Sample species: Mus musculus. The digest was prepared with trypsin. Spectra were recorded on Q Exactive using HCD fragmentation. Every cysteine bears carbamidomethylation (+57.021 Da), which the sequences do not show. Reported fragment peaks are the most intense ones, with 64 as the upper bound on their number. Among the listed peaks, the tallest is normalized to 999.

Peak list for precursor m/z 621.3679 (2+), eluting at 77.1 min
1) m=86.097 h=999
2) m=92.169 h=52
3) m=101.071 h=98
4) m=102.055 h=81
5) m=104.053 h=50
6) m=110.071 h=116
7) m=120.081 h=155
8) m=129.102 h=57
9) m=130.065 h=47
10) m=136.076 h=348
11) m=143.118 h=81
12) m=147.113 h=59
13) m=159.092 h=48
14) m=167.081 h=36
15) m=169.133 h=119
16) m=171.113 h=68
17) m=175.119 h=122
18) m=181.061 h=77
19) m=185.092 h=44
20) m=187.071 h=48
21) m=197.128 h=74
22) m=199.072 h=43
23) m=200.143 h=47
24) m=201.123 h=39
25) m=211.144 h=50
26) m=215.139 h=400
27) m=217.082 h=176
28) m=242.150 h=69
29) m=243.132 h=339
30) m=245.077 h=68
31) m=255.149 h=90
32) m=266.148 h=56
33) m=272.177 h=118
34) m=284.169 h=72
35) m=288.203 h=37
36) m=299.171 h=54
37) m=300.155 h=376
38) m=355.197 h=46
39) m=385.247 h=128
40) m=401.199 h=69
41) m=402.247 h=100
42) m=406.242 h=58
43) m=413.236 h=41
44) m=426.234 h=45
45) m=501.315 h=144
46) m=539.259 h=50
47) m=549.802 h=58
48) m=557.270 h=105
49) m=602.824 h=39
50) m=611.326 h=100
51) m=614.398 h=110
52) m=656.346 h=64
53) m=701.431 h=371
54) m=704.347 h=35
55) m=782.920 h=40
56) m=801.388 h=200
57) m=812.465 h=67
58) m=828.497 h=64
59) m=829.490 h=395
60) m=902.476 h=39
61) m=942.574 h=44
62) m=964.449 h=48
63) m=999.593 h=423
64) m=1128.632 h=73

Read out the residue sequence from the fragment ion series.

The precursor ion (m/z 621.3679, charge 2+) has a neutral mass of 1240.721 Da.

y ladder, read from the C-terminal end, beginning with water plus a proton (19.018):
y1 175.119: +156.101 = R
y2 288.203: +113.084 = L/I
y3 402.247: +114.044 = N
y4 501.315: +99.068 = V
y5 614.398: +113.083 = L/I
y6 701.431: +87.033 = S
y7 829.490: +128.059 = Q
y8 942.574: +113.084 = L/I
y9 999.593: +57.019 = G
y10 1128.632: +129.039 = E
Subtracting the last y ion from MH+: 113.10 = L/I

From a start of one proton (1.007), the b ions read from the N-terminal end:
b2 243.132: +242.125 = a gap (could be E + L/I, or K + N, in either order)
b3 300.155: +57.023 = G
b4 413.236: +113.081 = L/I

The matching peptide is IEGLQSLVNLR; 1240.714 Da is its calculated mass. Note that the steps do not separate L from I.

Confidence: 99%
Identified fragments:
Imm-L/I	86.097
Imm-Q	101.071
Imm-E	102.055
int. GL-28	143.118
int. GL	171.113
y1	175.119
int. EG	187.071
int. SL	201.123
a2	215.139
int. LQ	242.150
b2	243.132
y2	288.203
int. GLQ	299.171
b3	300.155
a4	385.247
y3	402.247
y7-18^2	406.242
b4	413.236
y4	501.315
y5	614.398
y6	701.431
y7-17	812.465
y7	829.490
y8	942.574
y9	999.593
y10	1128.632